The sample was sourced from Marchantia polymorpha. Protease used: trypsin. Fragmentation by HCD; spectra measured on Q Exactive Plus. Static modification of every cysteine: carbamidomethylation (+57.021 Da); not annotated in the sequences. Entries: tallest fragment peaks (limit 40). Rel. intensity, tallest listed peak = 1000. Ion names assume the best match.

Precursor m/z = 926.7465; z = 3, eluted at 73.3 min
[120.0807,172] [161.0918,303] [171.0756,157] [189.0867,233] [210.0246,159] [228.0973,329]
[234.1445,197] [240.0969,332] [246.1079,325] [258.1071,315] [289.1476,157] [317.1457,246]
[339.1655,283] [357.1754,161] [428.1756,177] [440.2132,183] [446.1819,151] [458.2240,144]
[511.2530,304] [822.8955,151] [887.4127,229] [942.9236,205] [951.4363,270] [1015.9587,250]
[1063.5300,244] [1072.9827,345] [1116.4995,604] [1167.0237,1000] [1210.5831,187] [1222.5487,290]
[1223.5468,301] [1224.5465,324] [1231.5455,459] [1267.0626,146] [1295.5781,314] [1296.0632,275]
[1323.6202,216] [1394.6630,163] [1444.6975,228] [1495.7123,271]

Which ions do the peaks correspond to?
* 120.0807 = immonium F
* 161.0918 = a2
* 171.0756 = b2-H2O
* 189.0867 = b2
* 228.0973 = b3-H2O
* 234.1445 = y2
* 240.0969 = internal-EQ-H2O
* 246.1079 = b3
* 258.1071 = internal-EQ
* 317.1457 = b4
* 357.1754 = internal-DLQ
* 428.1756 = b5-H2O
* 822.8955 = y14^2
* 887.4127 = y15^2
* 942.9236 = y16-NH3^2
* 951.4363 = y16^2
* 1015.9587 = y17^2
* 1063.5300 = y9
* 1072.9827 = y18^2
* 1116.4995 = y19^2
* 1167.0237 = y20^2
* 1210.5831 = y10
* 1222.5487 = y21-H2O^2
* 1231.5455 = y21^2
* 1267.0626 = y22^2
* 1295.5781 = y23^2
* 1444.6975 = y12

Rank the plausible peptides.
TSGAETSNEQEEASFFDLQKDETSK, 99%

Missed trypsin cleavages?
n = 1; after K20.

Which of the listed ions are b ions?
b2, b3 and b4.